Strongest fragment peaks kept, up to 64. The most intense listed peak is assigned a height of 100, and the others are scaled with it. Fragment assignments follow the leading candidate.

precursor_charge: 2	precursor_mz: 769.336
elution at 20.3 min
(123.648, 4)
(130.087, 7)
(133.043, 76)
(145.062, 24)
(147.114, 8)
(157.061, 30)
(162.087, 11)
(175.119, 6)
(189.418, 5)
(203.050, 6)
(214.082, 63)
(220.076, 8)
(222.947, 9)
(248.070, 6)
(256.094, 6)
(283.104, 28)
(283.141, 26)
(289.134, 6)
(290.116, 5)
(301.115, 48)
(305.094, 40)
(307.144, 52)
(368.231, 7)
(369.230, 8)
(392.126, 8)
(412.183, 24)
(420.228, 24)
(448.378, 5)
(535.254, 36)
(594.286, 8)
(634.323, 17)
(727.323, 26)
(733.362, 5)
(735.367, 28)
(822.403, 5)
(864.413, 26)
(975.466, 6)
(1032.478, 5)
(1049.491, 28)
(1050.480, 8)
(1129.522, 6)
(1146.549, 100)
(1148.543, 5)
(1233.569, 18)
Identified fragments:
y1: 147.11
y2: 307.14
y3: 420.23
y4: 535.25
y5: 634.32
y6: 735.37
y7: 864.41
y9: 1049.49
y10: 1146.55
y11: 1233.57
b2: 145.06
b3: 305.09
b4: 392.13
y1-NH3: 130.09
y2-H2O: 289.13
y2-NH3: 290.12
y9-NH3: 1032.48
y10-NH3: 1129.52
int C(+57.02)S-CO: 220.08
int C(+57.02)S: 248.07
int PGQ: 283.14
int PGQE: 412.18
immonium C(cam): 133.04
Sequences that fit:
1. SGC(+57.02)SPGQETVDLC(+57.02)K (99%)
Cleavages seen: 11 of 13
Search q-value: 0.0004
Order not fixed by the main ion series: S1-G2, G6-Q7

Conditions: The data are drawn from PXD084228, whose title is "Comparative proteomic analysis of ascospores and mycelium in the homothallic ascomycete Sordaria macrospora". The sample was obtained from Sordaria macrospora. Sample details: genotype: wild type; medium: SWG medium. The enzyme used for digestion was trypsin. Setup: Q Exactive HF, HCD.